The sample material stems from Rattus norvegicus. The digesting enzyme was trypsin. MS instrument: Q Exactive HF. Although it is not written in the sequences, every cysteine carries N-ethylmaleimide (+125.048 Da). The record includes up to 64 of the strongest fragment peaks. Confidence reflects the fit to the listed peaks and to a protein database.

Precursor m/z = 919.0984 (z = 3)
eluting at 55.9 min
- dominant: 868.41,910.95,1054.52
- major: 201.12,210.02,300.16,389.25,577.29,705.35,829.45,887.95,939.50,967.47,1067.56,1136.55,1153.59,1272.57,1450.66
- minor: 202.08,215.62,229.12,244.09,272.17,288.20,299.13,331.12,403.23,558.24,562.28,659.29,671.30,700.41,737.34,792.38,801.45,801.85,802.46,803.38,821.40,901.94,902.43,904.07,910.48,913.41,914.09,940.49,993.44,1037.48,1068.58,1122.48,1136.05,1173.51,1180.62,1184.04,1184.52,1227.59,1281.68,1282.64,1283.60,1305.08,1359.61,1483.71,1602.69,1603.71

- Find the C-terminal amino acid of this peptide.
  Arginine, symbol R.

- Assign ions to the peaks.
  y3 +IDR 403.23, y5 +SS 577.29, y6 +Q 705.35, y7 +Y 868.41, y8 +V 967.47, y9 +S 1054.52, y10 +V 1153.59, y11 +E 1282.64, y13 +SN 1483.71, b3 +ALD 300.16, b5 +YV 562.28, b11 1173.51, b12 +V 1272.57, b13 +S 1359.61, b14++ +N 737.34, b15 +E 1602.69, b15++ 801.85, y9-NH3 1037.48, y10-NH3 1136.55, b13-H2O++ 671.30, precursor-NH3+++ 913.41, int(SI) 201.12, int(SN) 202.08, int(LD) 229.12, int(QD) 244.09, int(SNE) 331.12

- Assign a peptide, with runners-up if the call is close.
    ALDYVQDHSSGVSNEVSVYQSSIDR [99%]

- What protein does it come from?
  Sorbin and SH3 domain containing 2 (Sorbs2, A0ABK0LBD9), residues 409 to 433.

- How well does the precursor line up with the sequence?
  Calculated m/z 919.0984 implies an error of 0.0 ppm.